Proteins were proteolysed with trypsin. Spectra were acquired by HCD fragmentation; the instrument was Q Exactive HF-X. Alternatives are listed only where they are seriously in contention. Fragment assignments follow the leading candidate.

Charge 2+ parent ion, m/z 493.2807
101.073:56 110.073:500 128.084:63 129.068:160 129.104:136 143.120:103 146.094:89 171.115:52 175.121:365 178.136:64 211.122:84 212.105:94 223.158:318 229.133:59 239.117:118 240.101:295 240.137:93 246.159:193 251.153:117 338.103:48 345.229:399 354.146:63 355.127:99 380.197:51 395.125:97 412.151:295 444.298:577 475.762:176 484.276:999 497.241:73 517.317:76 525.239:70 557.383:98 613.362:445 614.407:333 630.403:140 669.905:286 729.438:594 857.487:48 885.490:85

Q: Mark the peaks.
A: 175.12 is y1+ +R, 246.16 is y2+ +A, 345.23 is y3+ +V, 444.30 is y4+ +V, 557.38 is y5+ +L, 614.41 is y6+ +G, 729.44 is y7+ +D, 857.49 is y8+ +Q, 239.12 is b2-H2O+, 240.10 is b2-NH3+, 354.15 is b3-H2O+, 355.13 is b3-NH3+, 412.15 is b4-NH3+, 525.24 is b5-NH3+, 101.07 is a1+, 229.13 is a2+, 484.28 is precursor-H2O++, 143.12 is internal-GL-CO, 171.12 is internal-GL

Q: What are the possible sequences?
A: QQDGLVVAR (confidence 99%)

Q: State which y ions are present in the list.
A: y1, y2, y3, y4, y5, y6, y7 and y8.

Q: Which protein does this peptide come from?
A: Phenylalanine--tRNA ligase beta subunit (pheT, A0AB35FXQ7, Leuconostoc gelidum), residues 46 to 54 (shared; other genes: 1).